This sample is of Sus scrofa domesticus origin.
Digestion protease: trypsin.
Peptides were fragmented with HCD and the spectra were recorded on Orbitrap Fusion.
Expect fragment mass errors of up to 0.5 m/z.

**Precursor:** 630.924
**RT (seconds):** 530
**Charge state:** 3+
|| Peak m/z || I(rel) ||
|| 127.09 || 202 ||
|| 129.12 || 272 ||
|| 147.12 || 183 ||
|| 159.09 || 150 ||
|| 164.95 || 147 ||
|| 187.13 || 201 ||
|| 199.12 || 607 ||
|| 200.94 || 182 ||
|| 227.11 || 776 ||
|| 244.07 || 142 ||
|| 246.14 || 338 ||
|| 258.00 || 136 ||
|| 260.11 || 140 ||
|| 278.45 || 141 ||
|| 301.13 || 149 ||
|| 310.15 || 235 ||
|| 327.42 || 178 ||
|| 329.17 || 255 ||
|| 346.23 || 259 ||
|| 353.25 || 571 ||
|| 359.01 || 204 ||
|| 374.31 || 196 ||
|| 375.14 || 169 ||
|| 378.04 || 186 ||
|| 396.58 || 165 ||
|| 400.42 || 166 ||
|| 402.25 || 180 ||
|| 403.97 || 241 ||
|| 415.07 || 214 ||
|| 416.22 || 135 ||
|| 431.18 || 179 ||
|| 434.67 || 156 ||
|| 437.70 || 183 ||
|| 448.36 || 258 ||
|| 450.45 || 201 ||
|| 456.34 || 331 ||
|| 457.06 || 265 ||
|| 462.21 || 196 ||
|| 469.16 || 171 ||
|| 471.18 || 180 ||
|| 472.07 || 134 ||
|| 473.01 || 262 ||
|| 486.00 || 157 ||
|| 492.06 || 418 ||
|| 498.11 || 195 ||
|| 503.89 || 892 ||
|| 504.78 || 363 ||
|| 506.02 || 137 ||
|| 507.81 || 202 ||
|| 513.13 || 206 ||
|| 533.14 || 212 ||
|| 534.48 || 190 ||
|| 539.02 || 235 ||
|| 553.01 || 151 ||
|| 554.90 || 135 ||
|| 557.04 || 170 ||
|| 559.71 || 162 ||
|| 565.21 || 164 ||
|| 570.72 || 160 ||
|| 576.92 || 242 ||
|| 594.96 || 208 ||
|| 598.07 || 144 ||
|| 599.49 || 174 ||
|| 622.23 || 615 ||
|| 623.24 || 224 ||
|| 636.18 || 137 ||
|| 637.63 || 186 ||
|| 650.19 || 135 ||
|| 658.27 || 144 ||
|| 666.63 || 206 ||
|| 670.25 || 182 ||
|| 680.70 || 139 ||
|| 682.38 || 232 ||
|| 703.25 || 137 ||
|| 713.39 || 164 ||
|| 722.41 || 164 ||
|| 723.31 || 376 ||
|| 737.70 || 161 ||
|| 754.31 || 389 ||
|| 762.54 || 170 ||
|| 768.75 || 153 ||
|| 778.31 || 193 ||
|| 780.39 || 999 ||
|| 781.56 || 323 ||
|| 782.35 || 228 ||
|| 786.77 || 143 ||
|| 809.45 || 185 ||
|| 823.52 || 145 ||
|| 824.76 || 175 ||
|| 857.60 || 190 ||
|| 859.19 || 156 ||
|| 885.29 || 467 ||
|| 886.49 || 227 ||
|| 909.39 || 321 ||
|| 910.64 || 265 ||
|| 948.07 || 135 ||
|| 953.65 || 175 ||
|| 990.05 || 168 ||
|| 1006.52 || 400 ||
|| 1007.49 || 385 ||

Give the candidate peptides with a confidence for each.
SQHPC(cam)SGMPEGTC(cam)SEAR
Match confidence: near certain, 99%

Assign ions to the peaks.
780.39	y7
503.89	y9^2
622.23	y5
199.12	b2-NH3
353.25	b3
885.29	b8
492.06	b9^2
1006.52	y9
754.31	b7
723.31	y6
246.14	y2
781.56	y7+i
909.39	y8
623.24	y5+i
462.21	y4
823.52	b15^2